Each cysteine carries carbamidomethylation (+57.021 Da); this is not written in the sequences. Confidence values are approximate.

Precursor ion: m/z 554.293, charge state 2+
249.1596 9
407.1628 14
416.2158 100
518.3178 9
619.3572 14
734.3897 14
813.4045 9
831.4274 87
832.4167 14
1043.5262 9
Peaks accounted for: 249.1596 is a2, 416.2158 is y7²⁺, 619.3572 is y5, 734.3897 is y6, 831.4274 is y7
Match: LYPDTTNKR, 90%
PTMs: none
Elemental formula: C48H78N14O16
Calculated monoisotopic mass: 1106.5720 Da
Backbone bonds with an ion: 3 of 8
Source protein: Clarin-3 (Clrn3, Q8BHH8)
Position in protein: 164-172
Precursor neutral mass: 1106.571 Da

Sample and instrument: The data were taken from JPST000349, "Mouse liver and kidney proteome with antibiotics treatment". The biological material was derived from Mus musculus. Conditions of this sample: material: kidney. Proteins were cut into peptides with trypsin. MS/MS acquired on TripleTOF 5600.